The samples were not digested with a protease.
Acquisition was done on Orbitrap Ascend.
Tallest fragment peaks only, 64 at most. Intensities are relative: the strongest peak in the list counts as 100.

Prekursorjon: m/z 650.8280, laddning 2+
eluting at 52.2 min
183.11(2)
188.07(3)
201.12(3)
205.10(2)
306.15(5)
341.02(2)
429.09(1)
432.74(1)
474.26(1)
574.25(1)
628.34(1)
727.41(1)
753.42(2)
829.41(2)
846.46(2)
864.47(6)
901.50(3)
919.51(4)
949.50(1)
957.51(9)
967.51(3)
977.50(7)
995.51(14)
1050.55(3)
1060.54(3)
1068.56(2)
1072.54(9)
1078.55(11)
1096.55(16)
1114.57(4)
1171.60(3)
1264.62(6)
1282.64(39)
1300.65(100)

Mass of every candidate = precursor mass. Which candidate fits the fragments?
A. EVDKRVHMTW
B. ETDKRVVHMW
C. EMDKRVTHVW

Select A (EVDKRVHMTW). Number of matched b and y ions: 13 for A, 3 for B and 3 for C.

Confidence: secure, 99%
Interpreted peaks:
mz,ion
201.12,a2
205.10,y1
306.15,y2
432.74,b7(2+)
574.25,y4
628.34,b5
727.41,b6
829.41,y6
846.46,b7-H2O
864.47,b7
957.51,y7
967.51,a8
977.50,b8-H2O
995.51,b8
1068.56,a9
1072.54,y8
1078.55,b9-H2O
1096.55,b9
1171.60,y9
1300.65,p